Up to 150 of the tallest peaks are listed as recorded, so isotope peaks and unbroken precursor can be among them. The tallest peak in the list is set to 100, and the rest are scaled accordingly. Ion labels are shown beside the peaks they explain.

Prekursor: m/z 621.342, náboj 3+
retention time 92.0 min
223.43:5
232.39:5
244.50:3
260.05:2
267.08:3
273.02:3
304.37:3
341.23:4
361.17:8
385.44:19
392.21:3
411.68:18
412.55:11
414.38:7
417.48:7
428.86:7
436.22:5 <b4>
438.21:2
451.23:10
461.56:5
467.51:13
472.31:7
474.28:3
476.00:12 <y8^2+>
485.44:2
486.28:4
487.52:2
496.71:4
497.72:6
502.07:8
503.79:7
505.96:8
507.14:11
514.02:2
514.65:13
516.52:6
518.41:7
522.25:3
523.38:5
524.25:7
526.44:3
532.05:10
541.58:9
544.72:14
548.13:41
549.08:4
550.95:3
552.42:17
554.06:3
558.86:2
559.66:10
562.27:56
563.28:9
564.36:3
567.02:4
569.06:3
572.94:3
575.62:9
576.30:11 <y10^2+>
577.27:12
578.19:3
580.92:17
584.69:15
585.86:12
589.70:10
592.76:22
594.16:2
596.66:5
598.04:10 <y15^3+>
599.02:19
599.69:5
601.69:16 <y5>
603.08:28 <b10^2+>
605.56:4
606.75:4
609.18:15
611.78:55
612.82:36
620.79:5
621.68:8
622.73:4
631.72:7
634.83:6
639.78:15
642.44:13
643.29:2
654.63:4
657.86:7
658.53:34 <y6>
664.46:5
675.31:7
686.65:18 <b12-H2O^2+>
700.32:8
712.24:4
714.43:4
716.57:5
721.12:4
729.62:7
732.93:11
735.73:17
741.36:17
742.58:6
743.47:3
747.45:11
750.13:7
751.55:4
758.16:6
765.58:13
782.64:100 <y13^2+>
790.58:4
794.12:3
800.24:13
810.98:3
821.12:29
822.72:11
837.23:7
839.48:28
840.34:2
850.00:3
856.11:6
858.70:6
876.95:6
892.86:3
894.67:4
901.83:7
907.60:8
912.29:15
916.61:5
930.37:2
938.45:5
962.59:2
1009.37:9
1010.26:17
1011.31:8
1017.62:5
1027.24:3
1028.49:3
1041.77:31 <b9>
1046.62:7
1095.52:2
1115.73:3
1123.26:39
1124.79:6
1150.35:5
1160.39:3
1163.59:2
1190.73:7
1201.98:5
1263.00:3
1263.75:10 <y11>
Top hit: ANIHYLVTEYGKVNLK (very strong, 98%)
Modified residues: none | Explained intensity: 19% | Protein match: Butyryl-CoA:acetate CoA-transferase (CPZ25_020360, A0A4P9CD14) | Taxon: Eubacterium maltosivorans | Precursor neutral mass: 1861.004 Da | Stretches of unproven order: N2-I3, V7-T8, K12-K16

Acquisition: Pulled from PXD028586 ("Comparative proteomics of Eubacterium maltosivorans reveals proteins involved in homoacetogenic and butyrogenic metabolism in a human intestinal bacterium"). The sample is from Eubacterium maltosivorans. Experimental condition: material: cells; time: late exponential phase. The enzyme used for digestion was trypsin. Instrument: LTQ Orbitrap, CID. Fragments were measured at unit resolution, so match them within 0.5 m/z.